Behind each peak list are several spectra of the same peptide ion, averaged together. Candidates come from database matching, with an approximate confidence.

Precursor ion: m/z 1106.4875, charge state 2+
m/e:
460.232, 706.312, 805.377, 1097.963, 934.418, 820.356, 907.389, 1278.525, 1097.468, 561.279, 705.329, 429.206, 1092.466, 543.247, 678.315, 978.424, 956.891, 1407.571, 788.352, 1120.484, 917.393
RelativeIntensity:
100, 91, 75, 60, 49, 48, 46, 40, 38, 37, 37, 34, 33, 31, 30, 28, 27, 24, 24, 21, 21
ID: IWENYVEGENASN(+0.98)GSTPESK
Match confidence: very high, 99%
Calculated mass: 2210.9604 Da | Intensity explained: 100% | Backbone bonds with an ion: 13 of 19 | Order taken from the database: I1-W2, G8-E9, G14-S15, P17-K20
Matched peaks: 460.23 -> y4; 706.31 -> b5; 805.38 -> b6; 1097.96 -> precursor-NH3++; 934.42 -> b7; 820.36 -> y8; 907.39 -> y9; 1278.53 -> y13; 1097.47 -> precursor-H2O++; 561.28 -> y5; 705.33 -> y7; 429.21 -> b3; 1092.47 -> y11; 543.25 -> b4; 678.32 -> a5; 978.42 -> y10; 956.89 -> y18++; 1407.57 -> y14; 788.35 -> b6-NH3; 1120.48 -> b9; 917.39 -> b7-NH3

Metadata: The sample was prepared from Zea mays. Fragmentation used: CID.